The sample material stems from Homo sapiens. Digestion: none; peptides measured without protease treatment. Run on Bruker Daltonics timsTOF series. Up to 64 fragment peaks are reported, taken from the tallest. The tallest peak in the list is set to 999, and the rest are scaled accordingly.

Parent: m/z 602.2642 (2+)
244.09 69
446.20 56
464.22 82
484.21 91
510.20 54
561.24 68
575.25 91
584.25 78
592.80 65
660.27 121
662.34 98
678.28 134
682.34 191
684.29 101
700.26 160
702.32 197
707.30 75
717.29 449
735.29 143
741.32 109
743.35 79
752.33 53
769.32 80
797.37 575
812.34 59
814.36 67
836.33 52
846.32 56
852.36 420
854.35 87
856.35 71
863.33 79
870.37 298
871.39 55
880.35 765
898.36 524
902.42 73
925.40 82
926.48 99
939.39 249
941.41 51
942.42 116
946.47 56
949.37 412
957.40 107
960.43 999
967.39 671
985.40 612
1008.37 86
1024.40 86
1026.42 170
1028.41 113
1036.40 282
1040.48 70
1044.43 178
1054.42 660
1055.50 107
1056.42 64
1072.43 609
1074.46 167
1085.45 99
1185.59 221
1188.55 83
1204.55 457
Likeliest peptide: ENYDRGYSSL
ID confidence: very high
Mods: none
Chemical formula: C51H74N14O20
Precursor mass error: -5.4 ppm
Bonds covered: 9 of 9
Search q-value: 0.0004
From protein: Probable ATP-dependent RNA helicase DDX5 (DDX5, P17844)
Position in protein: 512-521
Peak annotations: 244.09 b(2), 464.22 int. RGYS, 660.27 b(5)-H2O, 678.28 b(5), 682.34 y(6), 707.30 a(6), 717.29 b(6)-H2O, 735.29 b(6), 797.37 y(7), 870.37 a(7), 880.35 b(7)-H2O, 898.36 b(7), 942.42 y(8)-H2O, 957.40 a(8), 960.43 y(8), 967.39 b(8)-H2O, 985.40 b(8), 1044.43 a(9), 1054.42 b(9)-H2O, 1072.43 b(9), 1074.46 y(9)